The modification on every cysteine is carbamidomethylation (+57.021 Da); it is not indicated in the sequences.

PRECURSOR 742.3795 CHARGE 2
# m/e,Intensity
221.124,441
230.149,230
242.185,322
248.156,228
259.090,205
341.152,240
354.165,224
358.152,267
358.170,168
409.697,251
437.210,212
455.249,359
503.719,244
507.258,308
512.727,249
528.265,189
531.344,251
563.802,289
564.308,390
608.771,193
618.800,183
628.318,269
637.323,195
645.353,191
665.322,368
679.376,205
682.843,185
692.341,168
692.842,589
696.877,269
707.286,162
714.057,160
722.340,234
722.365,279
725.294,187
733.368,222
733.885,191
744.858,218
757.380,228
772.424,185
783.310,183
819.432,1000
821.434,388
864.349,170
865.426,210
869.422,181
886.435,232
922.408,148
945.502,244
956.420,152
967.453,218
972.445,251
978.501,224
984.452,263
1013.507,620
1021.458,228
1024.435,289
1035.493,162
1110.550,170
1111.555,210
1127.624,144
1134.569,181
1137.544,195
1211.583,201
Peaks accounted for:
230.149	y2-H2O
248.156	y2
358.152	b3
437.210	int. ELGH
503.719	b10-H2O++
507.258	y10++
512.727	b10++
528.265	b5
531.344	y5
563.802	y11++
564.308	y11++ iso1
618.800	b12++
628.318	y12++
637.323	a6
665.322	b6
692.842	y13++
722.340	b7
733.368	precursor-H2O++
819.432	y8
864.349	b8-H2O
1013.507	y10
1024.435	b10
1137.544	b11
Proposed peptide: VQ(deam)ELGHGCAALVTK (near certain, 99%)
Molecular formula: C63H106N18O21S; Calculated mass: 1482.7501 Da; Intensity explained: 44%; Bond coverage: 11 of 13; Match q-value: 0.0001; Source protein: Talin-1 (TLN1, Q9Y490); Protein positions: 1920-1933; Organism: Homo sapiens

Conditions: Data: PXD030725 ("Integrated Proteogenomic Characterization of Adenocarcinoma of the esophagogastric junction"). Source species: Homo sapiens. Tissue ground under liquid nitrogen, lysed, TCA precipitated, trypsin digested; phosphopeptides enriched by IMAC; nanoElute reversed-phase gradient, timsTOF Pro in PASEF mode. The digestion used trypsin.